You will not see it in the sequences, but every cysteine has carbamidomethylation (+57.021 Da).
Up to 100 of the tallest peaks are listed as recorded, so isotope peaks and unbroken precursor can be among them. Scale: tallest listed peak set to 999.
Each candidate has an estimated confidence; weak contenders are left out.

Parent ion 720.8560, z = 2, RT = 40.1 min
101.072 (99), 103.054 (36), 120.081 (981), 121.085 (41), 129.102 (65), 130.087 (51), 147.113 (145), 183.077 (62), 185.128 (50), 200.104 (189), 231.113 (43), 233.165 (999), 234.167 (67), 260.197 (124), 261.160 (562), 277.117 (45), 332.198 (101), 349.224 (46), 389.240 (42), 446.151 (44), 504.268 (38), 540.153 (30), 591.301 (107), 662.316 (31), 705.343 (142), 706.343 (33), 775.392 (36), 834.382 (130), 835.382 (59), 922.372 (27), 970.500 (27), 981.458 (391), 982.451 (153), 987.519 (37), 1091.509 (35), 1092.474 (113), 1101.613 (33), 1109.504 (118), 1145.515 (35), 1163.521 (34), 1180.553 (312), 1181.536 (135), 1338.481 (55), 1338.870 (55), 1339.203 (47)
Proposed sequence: FLAQFENSDEIK
Certainty: near certain, 99%
Mods: none; Elemental formula: C65H97N15O22; Error: +2.9 ppm; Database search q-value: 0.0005; Protein: Uncharacterized protein (SMACR_03336, A0A8S8ZG01); Protein positions: 1353-1364; Species: Sordaria macrospora; Observed mass: 1439.697 Da; Residues whose order the peaks leave open: F1-L2
Ions assigned:
101.072  Q immonium
120.081  F immonium
121.085  F immonium isotope
129.102  y1-H2O
130.087  y1-NH3
147.113  y1
185.128  int. LA
200.104  int. AQ
233.165  a2
234.167  a2 isotope
260.197  y2
261.160  b2
277.117  int. FE
332.198  b3
389.240  y3
446.151  int. ENSD
504.268  y4
591.301  y5
705.343  y6
706.343  y6 isotope
834.382  y7
835.382  y7 isotope
981.458  y8
1091.509  y9-H2O
1092.474  y9-NH3
1109.504  y9
1180.553  y10

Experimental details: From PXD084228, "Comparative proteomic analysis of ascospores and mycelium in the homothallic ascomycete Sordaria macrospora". The sample material stems from Sordaria macrospora. Recorded for this sample: genotype: wild type; medium: SWG medium. The enzyme used for digestion was trypsin. Acquired on Q Exactive HF with HCD.